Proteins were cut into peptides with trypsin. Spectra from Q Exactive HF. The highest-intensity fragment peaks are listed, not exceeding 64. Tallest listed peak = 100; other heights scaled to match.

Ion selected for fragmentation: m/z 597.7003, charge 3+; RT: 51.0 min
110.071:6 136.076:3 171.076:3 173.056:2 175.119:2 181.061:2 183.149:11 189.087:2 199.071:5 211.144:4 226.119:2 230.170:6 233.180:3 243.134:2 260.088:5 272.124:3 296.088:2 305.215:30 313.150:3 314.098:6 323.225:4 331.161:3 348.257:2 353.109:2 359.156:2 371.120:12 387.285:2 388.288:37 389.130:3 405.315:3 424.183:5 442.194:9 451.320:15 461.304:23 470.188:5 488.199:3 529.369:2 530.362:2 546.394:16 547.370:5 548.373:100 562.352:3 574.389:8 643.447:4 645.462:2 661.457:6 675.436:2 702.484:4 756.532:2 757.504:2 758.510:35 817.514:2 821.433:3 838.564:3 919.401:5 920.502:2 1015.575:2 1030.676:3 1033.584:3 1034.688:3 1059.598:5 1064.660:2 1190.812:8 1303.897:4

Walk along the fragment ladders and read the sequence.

The precursor has m/z 597.7003 and charge 3+, which gives a neutral mass of 1790.079 Da.

Reading from the C-terminal end, the y series starts at water plus a proton (19.018):
y1 451.320: +432.302 = K(+304.21)
y2 548.373: +97.053 = P
y3 661.457: +113.084 = L/I
y4 758.510: +97.053 = P
y5 1190.812: +432.302 = K(+304.21)
y6 1303.897: +113.085 = L/I
Last y ion to MH+: 487.19 = an open gap

b ions, from the N-terminus, starting at a proton (1.007):
b? 389.130: +388.123 = an open gap
b? 488.199: +99.069 = V
b? 1033.584: +545.385 = a mass that would fit K(+304.21) + L/I

So far the sequence reads [388.123 Da]VLK(tmtpro)PLPK(tmtpro), with masses in place of the unread parts. Each L may be isoleucine.

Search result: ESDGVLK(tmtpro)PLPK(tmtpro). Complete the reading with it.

- ESDG: calculated 388.123, observed 388.123
Calculated mass 1790.080 Da; observed 1790.079 Da.

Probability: 99%
Fragment assignments: {"451.320": "y1", "548.373": "y2", "661.457": "y3", "758.510": "y4", "1190.812": "y5", "1303.897": "y6", "389.130": "b4", "488.199": "b5", "1033.584": "b7", "530.362": "y2-H2O", "643.447": "y3-H2O", "199.071": "b2-H2O", "314.098": "b3-H2O", "371.120": "b4-H2O", "470.188": "b5-H2O", "1015.575": "b7-H2O", "189.087": "a2", "173.056": "internal-DG", "183.149": "internal-PL-CO", "211.144": "internal-PL", "260.088": "internal-SDG", "272.124": "internal-DGV", "359.156": "internal-SDGV", "546.394": "internal-LK(tmtpro)", "645.462": "internal-VLK(tmtpro)", "702.484": "internal-GVLK(tmtpro)", "756.532": "internal-LK(tmtpro)PL", "305.215": "intact tag"}